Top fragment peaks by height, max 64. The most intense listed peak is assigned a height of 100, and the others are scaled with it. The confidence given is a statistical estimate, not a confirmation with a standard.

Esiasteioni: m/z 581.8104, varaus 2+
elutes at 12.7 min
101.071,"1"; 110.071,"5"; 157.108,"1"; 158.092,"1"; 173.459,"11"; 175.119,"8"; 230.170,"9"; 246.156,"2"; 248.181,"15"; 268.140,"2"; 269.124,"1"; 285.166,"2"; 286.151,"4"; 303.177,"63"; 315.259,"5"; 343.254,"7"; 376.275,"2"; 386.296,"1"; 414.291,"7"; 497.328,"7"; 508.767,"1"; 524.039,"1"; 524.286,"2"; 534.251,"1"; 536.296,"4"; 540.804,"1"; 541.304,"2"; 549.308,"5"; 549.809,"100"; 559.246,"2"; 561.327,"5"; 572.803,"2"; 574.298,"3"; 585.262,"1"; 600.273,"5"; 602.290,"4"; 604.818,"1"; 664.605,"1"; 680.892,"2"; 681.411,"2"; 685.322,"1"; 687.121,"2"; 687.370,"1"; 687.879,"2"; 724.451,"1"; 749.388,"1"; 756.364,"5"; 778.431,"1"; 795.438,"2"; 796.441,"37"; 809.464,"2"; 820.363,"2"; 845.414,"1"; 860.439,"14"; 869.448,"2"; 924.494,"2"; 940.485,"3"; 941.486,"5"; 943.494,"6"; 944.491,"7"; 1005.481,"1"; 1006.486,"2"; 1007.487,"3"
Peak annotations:
- 101.07: imm. Q
- 157.11: y1-H2O
- 158.09: y1-NH3
- 175.12: y1
- 230.17: tag ion
- 285.17: y2-H2O
- 286.15: y2-NH3
- 303.18: y2
- 315.26: a1
- 343.25: b1
- 386.30: a2
- 414.29: b2
- 497.33: b3-CH4SO
- 549.81: p-CH4SO++
- 561.33: b3
- 572.80: p-H2O++
- 585.26: y5-NH3
- 602.29: y5
- 681.41: b5-CH4SO
- 685.32: y6-CH4SO
- 756.36: y7-CH4SO
- 796.44: b6-CH4SO
- 820.36: y7
- 860.44: b6
- 924.49: b7-CH4SO
Best hit: [TMT6plex]-LAM[Oxidation]PSDQR
Conf.: almost certain
Also possible: nothing close
PTMs: a TMT 6/10/11-plex tag on the N-terminus and oxidation on M3
Chemical formula: C45[13C]4H84N13[15N]O16S
From protein: Testis-specific expressed protein 55 (TEX55, Q96M34)

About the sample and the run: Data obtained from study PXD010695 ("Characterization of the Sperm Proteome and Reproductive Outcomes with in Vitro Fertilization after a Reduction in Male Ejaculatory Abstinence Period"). Organism(s): Homo sapiens. Recorded for this sample: material: sperm from semen; clinical group: normal. The protease used was trypsin. How were the spectra acquired? On Orbitrap Fusion, using HCD.